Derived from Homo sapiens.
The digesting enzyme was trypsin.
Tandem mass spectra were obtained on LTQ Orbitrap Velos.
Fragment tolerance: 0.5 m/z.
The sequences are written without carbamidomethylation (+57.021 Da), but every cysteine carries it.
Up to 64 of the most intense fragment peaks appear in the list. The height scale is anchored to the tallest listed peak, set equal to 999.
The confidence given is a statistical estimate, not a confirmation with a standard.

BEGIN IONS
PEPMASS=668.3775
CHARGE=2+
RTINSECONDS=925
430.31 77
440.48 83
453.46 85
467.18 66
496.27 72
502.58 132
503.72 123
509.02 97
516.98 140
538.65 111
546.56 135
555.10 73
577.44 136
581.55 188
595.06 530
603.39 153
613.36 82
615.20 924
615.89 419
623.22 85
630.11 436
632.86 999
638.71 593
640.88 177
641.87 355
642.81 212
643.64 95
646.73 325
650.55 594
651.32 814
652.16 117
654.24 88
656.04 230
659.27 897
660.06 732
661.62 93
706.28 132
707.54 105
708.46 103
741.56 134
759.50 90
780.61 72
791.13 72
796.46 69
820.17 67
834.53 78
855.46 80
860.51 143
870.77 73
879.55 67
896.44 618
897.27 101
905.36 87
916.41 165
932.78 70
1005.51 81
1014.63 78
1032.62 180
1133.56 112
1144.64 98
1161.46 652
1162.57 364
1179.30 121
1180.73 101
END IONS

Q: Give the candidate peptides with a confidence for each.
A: LLGRHEQVVER - 99%

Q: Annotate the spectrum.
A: 659.27 parent-H2O²⁺, 1161.46 b10, 896.44 y7, 630.11 y5, 1162.57 b10 iso1, 1032.62 b9, 916.41 b8-NH3, 577.44 b5, 706.28 b6, 897.27 y7 iso1, 1144.64 b10-NH3, 759.50 y6, 440.48 b4, 613.36 y5-NH3, 834.53 b7, 1014.63 b9-H2O, 879.55 y7-NH3

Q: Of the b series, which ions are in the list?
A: b4, b5, b6, b7, b9 and b10.

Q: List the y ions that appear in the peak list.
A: y5, y6 and y7.

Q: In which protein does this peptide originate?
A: Kinetochore protein Spc24 (SPC24, Q8NBT2), residues 30 to 40.